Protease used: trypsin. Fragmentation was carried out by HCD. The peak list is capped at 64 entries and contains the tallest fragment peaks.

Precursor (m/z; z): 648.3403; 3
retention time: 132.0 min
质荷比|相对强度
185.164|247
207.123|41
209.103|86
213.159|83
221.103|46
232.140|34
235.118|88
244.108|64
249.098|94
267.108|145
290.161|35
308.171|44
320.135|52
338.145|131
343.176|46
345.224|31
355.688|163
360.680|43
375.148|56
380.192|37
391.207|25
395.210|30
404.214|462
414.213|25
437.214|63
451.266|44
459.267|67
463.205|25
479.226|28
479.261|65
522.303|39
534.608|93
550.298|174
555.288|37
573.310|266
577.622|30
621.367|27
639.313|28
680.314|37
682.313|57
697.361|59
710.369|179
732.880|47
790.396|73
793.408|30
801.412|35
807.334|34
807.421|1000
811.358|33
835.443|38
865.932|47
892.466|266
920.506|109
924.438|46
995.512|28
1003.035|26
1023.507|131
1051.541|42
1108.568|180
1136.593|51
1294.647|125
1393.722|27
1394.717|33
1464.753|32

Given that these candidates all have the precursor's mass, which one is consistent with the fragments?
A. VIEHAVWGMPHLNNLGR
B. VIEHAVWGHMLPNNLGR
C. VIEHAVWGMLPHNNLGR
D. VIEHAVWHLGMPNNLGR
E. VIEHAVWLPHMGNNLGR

It's C: VIEHAVWGMLPHNNLGR.

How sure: 99%
Fragment matches: 185.164: a2; 207.123: int. PH-CO; 209.103: int. HA; 213.159: b2; 232.140: y2; 235.118: int. PH; 244.108: int. WG; 249.098: int. EH-H2O; 267.108: int. EH; 308.171: int. HAV; 320.135: int. EHA-H2O; 338.145: int. EHA; 343.176: int. VWG; 345.224: y3; 355.688: y6(2+); 375.148: int. WGM; 380.192: int. IEH; 404.214: y7(2+); 414.213: int. AVWG; 437.214: int. EHAV; 451.266: a4; 459.267: y4; 463.205: int. PHNN; 479.261: b4; 522.303: a5; 534.608: y14(3+); 550.298: b5; 573.310: y5; 577.622: y15(3+); 639.313: y11-NH3(2+); 697.361: y12(2+); 710.369: y6; 732.880: y13(2+); 790.396: y7-NH3; 801.412: y14(2+); 807.421: y7; 835.443: b7; 865.932: y15(2+); 892.466: b8; 920.506: y8; 995.512: a9; 1023.507: b9; 1051.541: y9; 1108.568: y10; 1136.593: b10; 1294.647: y11; 1393.722: y12; 1394.717: y12 M+1; 1464.753: y13